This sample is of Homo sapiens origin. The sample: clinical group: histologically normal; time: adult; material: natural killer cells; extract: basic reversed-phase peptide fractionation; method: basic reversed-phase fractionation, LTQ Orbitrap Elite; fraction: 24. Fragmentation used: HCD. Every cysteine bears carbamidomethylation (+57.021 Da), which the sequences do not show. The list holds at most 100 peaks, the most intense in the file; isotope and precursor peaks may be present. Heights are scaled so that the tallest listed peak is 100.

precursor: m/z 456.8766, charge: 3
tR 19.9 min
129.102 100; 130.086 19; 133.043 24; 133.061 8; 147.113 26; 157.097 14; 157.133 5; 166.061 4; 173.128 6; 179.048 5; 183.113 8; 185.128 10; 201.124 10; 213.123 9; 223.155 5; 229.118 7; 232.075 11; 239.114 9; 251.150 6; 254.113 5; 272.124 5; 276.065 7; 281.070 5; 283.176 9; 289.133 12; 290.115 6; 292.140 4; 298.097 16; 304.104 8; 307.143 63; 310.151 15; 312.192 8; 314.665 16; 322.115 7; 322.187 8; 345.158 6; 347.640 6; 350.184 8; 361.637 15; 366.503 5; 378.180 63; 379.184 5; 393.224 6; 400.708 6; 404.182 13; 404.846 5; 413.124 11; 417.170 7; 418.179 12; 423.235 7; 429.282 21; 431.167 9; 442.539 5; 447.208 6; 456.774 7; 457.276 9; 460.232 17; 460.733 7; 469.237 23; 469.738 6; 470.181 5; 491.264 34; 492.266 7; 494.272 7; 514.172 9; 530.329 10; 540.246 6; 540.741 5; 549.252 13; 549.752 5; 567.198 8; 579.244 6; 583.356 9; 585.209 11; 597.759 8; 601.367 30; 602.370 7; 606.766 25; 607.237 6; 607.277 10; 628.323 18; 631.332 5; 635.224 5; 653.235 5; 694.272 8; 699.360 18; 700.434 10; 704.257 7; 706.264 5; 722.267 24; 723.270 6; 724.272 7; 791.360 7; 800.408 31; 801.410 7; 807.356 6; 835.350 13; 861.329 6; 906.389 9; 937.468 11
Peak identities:
147.113  y1 +K
307.143  y2 +C
378.180  y3 +A
491.264  y4 +I
628.323  y5 +H
314.665  y5++
699.360  y6 +A
350.184  y6++
800.408  y7 +T
400.708  y7++
937.468  y8 +H
469.237  y8++
549.252  y9++ +C
366.503  y9+++
606.766  y10++ +D
404.846  y10+++
157.097  b1 +[Carbamyl]-L
272.124  b2 +D
130.086  y1-NH3
289.133  y2-H2O
290.115  y2-NH3
460.232  y8-H2O++
540.246  y9-H2O++
597.759  y10-H2O++
254.113  b2-H2O
129.102  a1
157.133  int. IA-CO
185.128  int. IA
223.155  int. HI-CO
232.075  int. AC
239.114  int. HT
251.150  int. HI
276.065  int. DC
292.140  int. HTA-H2O
298.097  int. CH
310.151  int. HTA
322.187  int. AHI
345.158  int. IAC
393.224  int. AHIA
413.124  int. DCH
423.235  int. TAHI
447.208  int. HTAH
470.181  int. CHTA
514.172  int. DCHT
133.043  immonium C(cam)
379.184  y3 isotope
460.733  y8-H2O++ isotope
469.738  y8++ isotope
492.266  y4 isotope
549.752  y9++ isotope
801.410  y7 isotope
ID: [Carbamyl]-LDCHTAHIACK, toss-up, 50%; or [Carbamyl]-IDCHTAHIACK, toss-up, 50%
The I/L forms fit the peaks equally well.